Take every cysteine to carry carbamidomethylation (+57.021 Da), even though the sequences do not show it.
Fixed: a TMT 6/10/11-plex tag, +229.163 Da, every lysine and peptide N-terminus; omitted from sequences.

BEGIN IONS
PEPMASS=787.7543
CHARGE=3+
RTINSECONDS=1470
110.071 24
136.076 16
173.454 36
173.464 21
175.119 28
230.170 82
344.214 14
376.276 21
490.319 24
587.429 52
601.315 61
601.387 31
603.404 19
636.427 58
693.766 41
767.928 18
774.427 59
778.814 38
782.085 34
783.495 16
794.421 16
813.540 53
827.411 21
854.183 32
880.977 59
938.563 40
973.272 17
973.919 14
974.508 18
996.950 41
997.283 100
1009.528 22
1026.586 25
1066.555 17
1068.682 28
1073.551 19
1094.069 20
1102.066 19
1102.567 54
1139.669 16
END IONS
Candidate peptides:
  NAGEPENTYILRPVFQQR (probable)
Monoisotopic mass: 2360.2440 Da; Precursor mass error: -1.2 ppm; Backbone bonds with an ion: 5 of 17; Protein: Dynein light chain Tctex-type protein 2B (DYNLT2B, Q8WW35); Position in protein: 21-38; Taxon: Homo sapiens; Neutral mass: 2360.241 Da; Order not fixed by the main ion series: A2-E4, P5-E6, N7-R12, P13-Q17
Fragment assignments:
whole tag	230.170
b4	601.315
y14²⁺	880.977
y6	774.427
p-NH3³⁺	782.085
y1	175.119
y8-NH3	1026.586
y17²⁺	1009.528
b6	827.411
b17²⁺	1094.069
y12²⁺	767.928
y9-NH3	1139.669
immonium Y	136.076
b12²⁺	794.421
b1	344.214

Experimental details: organism=Homo sapiens. The sample: material: sperm from semen; clinical group: normal. Proteins were cut into peptides with trypsin. MS/MS on Orbitrap Fusion, fragmentation by HCD.